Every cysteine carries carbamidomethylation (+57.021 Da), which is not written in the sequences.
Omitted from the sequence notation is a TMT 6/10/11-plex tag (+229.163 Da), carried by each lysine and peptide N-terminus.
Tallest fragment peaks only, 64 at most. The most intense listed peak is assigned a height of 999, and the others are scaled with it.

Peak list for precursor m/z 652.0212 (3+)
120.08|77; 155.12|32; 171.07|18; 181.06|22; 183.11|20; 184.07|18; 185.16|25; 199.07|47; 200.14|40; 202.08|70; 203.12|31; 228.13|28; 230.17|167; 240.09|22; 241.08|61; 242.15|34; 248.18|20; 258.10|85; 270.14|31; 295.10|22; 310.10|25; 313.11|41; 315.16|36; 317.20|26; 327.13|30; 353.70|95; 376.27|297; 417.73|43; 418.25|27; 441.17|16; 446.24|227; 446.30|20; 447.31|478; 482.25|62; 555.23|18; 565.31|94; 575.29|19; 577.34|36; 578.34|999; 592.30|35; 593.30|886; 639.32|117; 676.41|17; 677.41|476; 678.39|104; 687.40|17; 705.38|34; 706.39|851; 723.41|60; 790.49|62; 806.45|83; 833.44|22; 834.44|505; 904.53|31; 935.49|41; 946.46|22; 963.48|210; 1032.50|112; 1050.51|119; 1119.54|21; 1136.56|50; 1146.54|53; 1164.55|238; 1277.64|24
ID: SEFLQESNLVMAK (near certain, 99%)
PTMs: only the fixed ones
Theoretical neutral mass: 1953.0647 Da
Mass error: -11.7 ppm
Intensity explained: 86%
Cleavages seen: 12 of 12
From protein: Tetratricopeptide repeat protein 7B (Ttc7b, E9Q6P5)
Precursor neutral mass: 1953.042 Da
What each peak is:
immonium F	120.08
int. SN-H2O	184.07
int. NL-CO	200.14
int. SN	202.08
int. NL	228.13
intact tag	230.17
int. QE-H2O	240.09
int. LQ	242.15
int. QE	258.10
int. SNL	315.16
b1	317.20
y1	376.27
a2	418.25
b2	446.24
y2	447.31
a3	565.31
b3-H2O	575.29
y3	578.34
b3	593.30
y4	677.41
a4	678.39
b4	706.39
y5	790.49
a5	806.45
b5	834.44
y6	904.53
a6	935.49
b6-NH3	946.46
b6	963.48
b7-H2O	1032.50
b7	1050.51
a8	1136.56
b8-H2O	1146.54
b8	1164.55
b9	1277.64

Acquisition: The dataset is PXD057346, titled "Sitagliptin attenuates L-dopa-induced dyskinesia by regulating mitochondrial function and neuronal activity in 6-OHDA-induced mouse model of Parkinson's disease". Organism of origin: Mus musculus. Sample details: run type: fraction series; material: striatum; mixed conditions: vehicle + L-dopa and sitagliptin + L-dopa; fraction: fraction 05. Protease used: trypsin. Fragmentation by HCD; spectra measured on Orbitrap Exploris 240.